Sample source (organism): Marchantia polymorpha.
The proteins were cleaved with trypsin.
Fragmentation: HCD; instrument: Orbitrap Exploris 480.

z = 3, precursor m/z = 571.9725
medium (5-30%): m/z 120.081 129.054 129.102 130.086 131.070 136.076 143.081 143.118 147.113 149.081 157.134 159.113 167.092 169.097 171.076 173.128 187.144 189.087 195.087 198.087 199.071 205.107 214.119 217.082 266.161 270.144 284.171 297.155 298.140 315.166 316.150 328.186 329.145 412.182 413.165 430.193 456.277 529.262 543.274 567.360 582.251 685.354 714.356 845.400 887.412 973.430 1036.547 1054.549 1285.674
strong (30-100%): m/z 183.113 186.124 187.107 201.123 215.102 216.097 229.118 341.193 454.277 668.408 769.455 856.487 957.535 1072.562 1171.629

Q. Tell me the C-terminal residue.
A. Lysine, symbol K.

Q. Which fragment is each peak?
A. 129.102 y1-H2O, 130.086 y1-NH3, 147.113 y1, 167.092 GH-CO internal, 171.076 TS-H2O internal, 186.124 NV-CO internal, 187.107 DV-CO internal, 189.087 TS internal, 195.087 GH internal, 198.087 TN-H2O internal, 199.071 DT-H2O internal, 201.123 a2, 214.119 NV internal, 215.102 DV internal, 216.097 TN internal, 217.082 DT internal, 229.118 b2, 266.161 y2-H2O, 284.171 y2, 297.155 VTN-H2O internal, 298.140 DVT-H2O internal, 315.166 VTN internal, 316.150 DVT internal, 328.186 b3, 329.145 NVD internal, 341.193 y3, 430.193 DVTN internal, 454.277 y4, 543.274 b5, 567.360 y5, 668.408 y6, 685.354 y13-NH3(2+), 769.455 y7, 856.487 y8, 957.535 y9, 1054.549 y10-H2O, 1072.562 y10, 1171.629 y11, 1285.674 y12

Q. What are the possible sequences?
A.
1. IDVTNVDTSTTILGHK, secure, 99%